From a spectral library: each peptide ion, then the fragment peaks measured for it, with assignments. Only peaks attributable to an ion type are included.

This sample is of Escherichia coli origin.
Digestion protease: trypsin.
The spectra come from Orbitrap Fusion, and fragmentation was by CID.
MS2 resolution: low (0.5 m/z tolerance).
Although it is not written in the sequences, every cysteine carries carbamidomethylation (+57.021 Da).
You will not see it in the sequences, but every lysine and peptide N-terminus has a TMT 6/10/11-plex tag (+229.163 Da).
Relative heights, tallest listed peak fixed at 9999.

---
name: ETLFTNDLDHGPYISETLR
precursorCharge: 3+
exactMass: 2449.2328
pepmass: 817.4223
mz: [573.3,586.7,605.2,701.2,708.6,718.5,720.4,737.1,867.3,923.4,939.8,978.5,979.5,1035.5,1046.6,1050.4,1051.4,1138.7,1163.5,1172.5,1278.6,1279.6]
RelativeIntensity: [1442,2785,1922,4028,6205,989,2014,7280,1854,1460,1141,7792,6030,9999,918,5039,3591,1637,1384,1461,6884,5478]
label: ["b3","y10^2","y5","y12^2","b10^2","y6","b4","b11^2","b13^2","b14^2","y16^2","y8","y8+i","y9","y18^2","b7","b7+i","b18^2","b8","y10","b9","b9+i"]
Posterior probability: 99%

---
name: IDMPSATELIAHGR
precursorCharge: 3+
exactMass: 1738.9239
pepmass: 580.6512
mz: [232.2,333.9,369.2,423.2,448.8,458.3,464.3,473.5,528.6,538.1,553.4,574.7,589.3,594.3,641.7,650.9,666.4,755.2,773.3,795.3,844.4,896.5,927.4,945.5,1074.5,1187.5]
RelativeIntensity: [1677,1246,3746,1228,1284,2352,6586,2352,7610,4849,9999,4115,2884,2061,1568,1719,5630,4438,1884,2382,4509,1809,1481,1120,3349,1606]
label: ["y2","y6^2","y3","y4-NH3","y8^2","b2","b7-H2O^2","b7^2","b8-H2O^2","b8^2","y5","p-H2O^3","b3","b9^2","y12^2 or b10-H2O^2","b10^2","y6","b12^2","b5","y7","b6","y8","b7-H2O","b7","b8","b9"]
Posterior probability: 99%

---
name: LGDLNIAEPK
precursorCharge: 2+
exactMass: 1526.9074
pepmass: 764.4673
mz: [359.3,376.4,473.3,515.2,628.4,655.4,673.3,742.3,855.5,909.5,926.4,1013.6,1055.6]
RelativeIntensity: [1025,1855,9999,5698,900,930,1779,3241,1640,1164,2063,3036,4585]
label: ["y1-NH3","y1","y2","b3","b4","y4-H2O","y4","b5","b6","b7-NH3","b7","y7","b8"]
Posterior probability: 99%